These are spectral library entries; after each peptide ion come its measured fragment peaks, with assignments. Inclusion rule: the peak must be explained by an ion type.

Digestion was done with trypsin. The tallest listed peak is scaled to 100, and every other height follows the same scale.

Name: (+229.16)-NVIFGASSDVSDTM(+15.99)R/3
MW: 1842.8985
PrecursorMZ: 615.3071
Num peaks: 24
120.080 99 imm. F
157.060 27 internal SS-H2O
158.093 12 y1-NH3
159.076 25 internal AS
175.072 6 internal SS
175.118 36 y1
203.067 6 internal SD
216.096 8 internal GAS
344.208 11 b1
415.289 19 a2
443.280 49 b2
474.227 10 y4-CH4SO
556.364 100 b3
561.262 49 y5-CH4SO
625.258 41 y5
703.434 32 b4
724.324 6 y6
760.451 53 b5
775.359 36 y7-CH4SO
831.488 38 b6
839.355 25 y7
862.385 28 y8-CH4SO
1013.421 9 y9
1120.579 8 b9
ID confidence: almost certain, 99%

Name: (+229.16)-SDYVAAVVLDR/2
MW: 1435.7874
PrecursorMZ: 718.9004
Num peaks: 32
112.086 4 imm. R-NH3
136.073 5 imm. Y
143.082 2 internal AA
143.118 2 internal VA-CO
157.107 2 y1-H2O
158.092 7 y1-NH3
171.112 3 internal VA
175.118 100 y1
185.164 4 internal VL-CO
213.157 1 internal VL
230.170 16 cleaved tag
273.119 5 y2-NH3
386.206 2 y3-NH3
403.228 1 y3
432.228 11 b2
485.269 1 y4-NH3
502.297 3 y4
595.291 7 b3
672.402 3 y6
694.357 8 b4
709.893 7 precursor-H2O²⁺
743.441 8 y7
765.395 11 b5
808.442 2 a6
836.433 12 b6
842.503 4 y8
935.500 12 b7
1005.573 10 y9
1034.570 5 b8
1120.602 2 y10
1121.603 2 y10+i
1262.683 6 b10
ID confidence: almost certain, 99%

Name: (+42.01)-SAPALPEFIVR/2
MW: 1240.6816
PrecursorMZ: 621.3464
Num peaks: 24
112.086 1 imm. R-NH3
120.080 6 imm. F
141.101 73 internal AP-CO
158.090 2 y1-NH3
169.096 79 internal AP
175.119 19 y1
183.075 7 b2-H2O
240.133 2 internal APA
270.146 1 a3
298.138 13 b3
369.175 5 b4
380.720 4 y6²⁺
390.201 2 internal EFI
437.264 1 y7²⁺
487.253 1 internal LPEF
521.304 3 y9²⁺
534.339 14 y4
645.371 2 y5-H2O
663.383 7 y5
743.402 5 y6-NH3
760.433 100 y6
873.518 17 y7
944.556 13 y8
1041.603 11 y9
ID confidence: almost certain, 99%